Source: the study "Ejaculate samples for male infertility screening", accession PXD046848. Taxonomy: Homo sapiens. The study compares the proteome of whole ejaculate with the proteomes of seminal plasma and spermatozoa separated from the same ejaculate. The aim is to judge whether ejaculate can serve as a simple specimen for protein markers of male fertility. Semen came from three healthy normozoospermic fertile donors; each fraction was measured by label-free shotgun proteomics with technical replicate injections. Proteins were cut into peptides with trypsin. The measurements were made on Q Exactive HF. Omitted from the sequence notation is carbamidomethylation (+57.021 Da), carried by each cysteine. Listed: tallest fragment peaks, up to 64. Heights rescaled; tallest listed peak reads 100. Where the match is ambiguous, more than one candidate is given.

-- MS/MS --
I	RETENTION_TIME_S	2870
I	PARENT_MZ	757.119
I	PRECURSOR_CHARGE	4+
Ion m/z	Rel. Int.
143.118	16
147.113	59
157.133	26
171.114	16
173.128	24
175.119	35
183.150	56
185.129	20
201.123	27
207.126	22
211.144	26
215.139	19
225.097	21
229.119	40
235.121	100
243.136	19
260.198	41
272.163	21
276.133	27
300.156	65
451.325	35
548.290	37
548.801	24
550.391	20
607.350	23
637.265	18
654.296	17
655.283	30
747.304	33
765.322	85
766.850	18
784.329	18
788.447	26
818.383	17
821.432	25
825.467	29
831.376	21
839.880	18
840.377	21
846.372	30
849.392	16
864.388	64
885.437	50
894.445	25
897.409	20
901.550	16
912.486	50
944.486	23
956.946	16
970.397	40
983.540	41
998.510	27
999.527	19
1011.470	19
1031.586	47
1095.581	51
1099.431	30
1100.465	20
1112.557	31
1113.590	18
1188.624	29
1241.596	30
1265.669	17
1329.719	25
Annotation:
  147.113 y1
  260.198 y2
  607.350 y5
  885.437 y7
  998.510 y8
  1095.581 y9
  548.290 y9^2
  894.445 y15^2
  235.121 b2
  637.265 b6
  765.322 b7
  864.388 b8
  1011.470 b9
  897.409 b16^2
  1031.586 y9-CH4SO
  747.304 b7-H2O
  846.372 b8-H2O
  654.296 b12-H2O^2
  766.850 b14-NH3^2
  839.880 b15-H2O^2
  840.377 b15-NH3^2
  956.946 b17-H2O^2
  207.126 a2
  173.128 SL-CO internal
  183.150 PL-CO internal
  201.123 SL internal
  211.144 PL internal
  225.097 SH internal
  276.133 FQ internal
First choice: HPEDTGQVFQVSHSFPHPLYDM(+15.99)SLLK [secure, 99%]
Mods: oxidation on M22
Molecular formula: C137H201N35O41S
Calculated mass: 3024.4440 Da
Cleavages seen: 13 of 25
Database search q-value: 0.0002
Neutral mass: 3024.447 Da
Residues the ladder does not order: H1-P2, E3-G6, Q10-V11, S12-P16, Y20-D21, M22-L24